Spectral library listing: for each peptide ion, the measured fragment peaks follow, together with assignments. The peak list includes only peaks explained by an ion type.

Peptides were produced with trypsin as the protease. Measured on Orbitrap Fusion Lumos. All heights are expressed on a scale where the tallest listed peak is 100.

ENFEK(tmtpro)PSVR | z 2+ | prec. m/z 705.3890
```text
[226.081 12] [b2-H2O]
[244.092 12] [b2]
[257.160 8] [y2-NH3]
[266.150 6] [internal-PSV-H2O]
[284.160 6] [internal-PSV]
[305.214 30] [whole tag]
[344.191 8] [y3-NH3]
[373.147 9] [b3-H2O]
[391.160 8] [b3]
[441.244 44] [y4-NH3]
[445.790 46] [y5 2+]
[458.271 79] [y4]
[520.198 6] [b4]
[583.843 22] [y7 2+]
[632.349 10] [y8-NH3 2+]
[640.866 34] [y8 2+]
[659.406 9] [internal-EK(tmtpro)P]
[696.383 100] [precursor-H2O 2+]
[696.876 34] [precursor-NH3 2+]
[709.419 8] [internal-FEK(tmtpro)]
[890.576 9] [y5]
[924.503 7] [a5]
[934.490 10] [b5-H2O]
[952.503 33] [b5]
[1019.608 13] [y6]
[1118.571 8] [b7-H2O]
[1166.679 11] [y7]
```
Confidence in the match: confident

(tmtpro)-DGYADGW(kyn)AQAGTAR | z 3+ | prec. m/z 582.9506
```text
[246.156 4] [y2]
[248.103 5] [internal-GW(kyn)]
[293.159 9] [y6-H2O 2+]
[305.215 5] [whole tag]
[363.130 5] [internal-DGW(kyn)]
[387.198 7] [y4-NH3]
[404.225 41] [y4]
[420.241 22] [b1]
[475.262 78] [y5]
[477.262 53] [b2]
[585.311 7] [y6-H2O]
[586.295 19] [y6-NH3]
[603.320 69] [y6]
[612.330 33] [a3]
[640.326 100] [b3]
[657.333 5] [y7-NH3]
[674.357 75] [y7]
[683.369 10] [a4]
[711.362 44] [b4]
[826.390 40] [b5]
[847.402 5] [y8-NH3]
[864.433 6] [y8]
[883.407 15] [b6]
[921.448 11] [y9]
[1036.479 4] [y10]
[1073.485 9] [b7]
```
Confidence in the match: probable